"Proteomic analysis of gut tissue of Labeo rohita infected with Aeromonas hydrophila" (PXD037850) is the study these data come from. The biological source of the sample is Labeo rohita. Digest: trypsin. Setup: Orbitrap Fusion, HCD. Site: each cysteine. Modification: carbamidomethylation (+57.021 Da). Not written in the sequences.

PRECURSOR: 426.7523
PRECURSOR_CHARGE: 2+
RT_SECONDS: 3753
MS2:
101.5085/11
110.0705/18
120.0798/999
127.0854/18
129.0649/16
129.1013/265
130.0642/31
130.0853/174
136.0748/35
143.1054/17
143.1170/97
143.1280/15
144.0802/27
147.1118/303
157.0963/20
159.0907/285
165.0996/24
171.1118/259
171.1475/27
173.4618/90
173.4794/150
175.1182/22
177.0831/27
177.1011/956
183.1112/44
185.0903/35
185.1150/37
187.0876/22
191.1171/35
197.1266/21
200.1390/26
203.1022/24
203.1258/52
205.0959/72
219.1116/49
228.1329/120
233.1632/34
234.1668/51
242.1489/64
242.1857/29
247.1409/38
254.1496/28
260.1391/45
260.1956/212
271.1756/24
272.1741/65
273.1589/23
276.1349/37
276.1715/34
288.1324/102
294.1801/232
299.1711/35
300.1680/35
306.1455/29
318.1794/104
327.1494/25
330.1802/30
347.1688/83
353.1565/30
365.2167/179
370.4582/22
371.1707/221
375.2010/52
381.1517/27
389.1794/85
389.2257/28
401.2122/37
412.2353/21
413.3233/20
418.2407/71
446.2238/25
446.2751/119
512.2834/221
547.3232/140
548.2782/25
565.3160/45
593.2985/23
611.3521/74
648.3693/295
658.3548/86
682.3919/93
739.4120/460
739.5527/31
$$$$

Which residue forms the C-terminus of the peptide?
Lysine (K).

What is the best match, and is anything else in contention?
IGAVFAFK
Confidence: high

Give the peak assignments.
120.0798 imm. F, 739.4120 y7, 147.1118 y1, 129.1013 y1-H2O, 171.1118 b2, 294.1801 y2, 512.2834 y4, 365.2167 y3, 130.0853 y1-NH3, 228.1329 internal-GAV, 318.1794 internal-AVF, 143.1170 a2, 682.3919 y6, 611.3521 y5, 418.2407 p-NH3^2+, 242.1489 b3, 375.2010 internal-GAVF, 276.1715 y2-H2O
Apparently also in the isolation window: GFTTWLK, charge 2, m/z 426.73; its peaks: 205.0959 b2, 260.1956 y2, 306.1455 b3, 446.2751 y3, 547.3232 y4, 648.3693 y5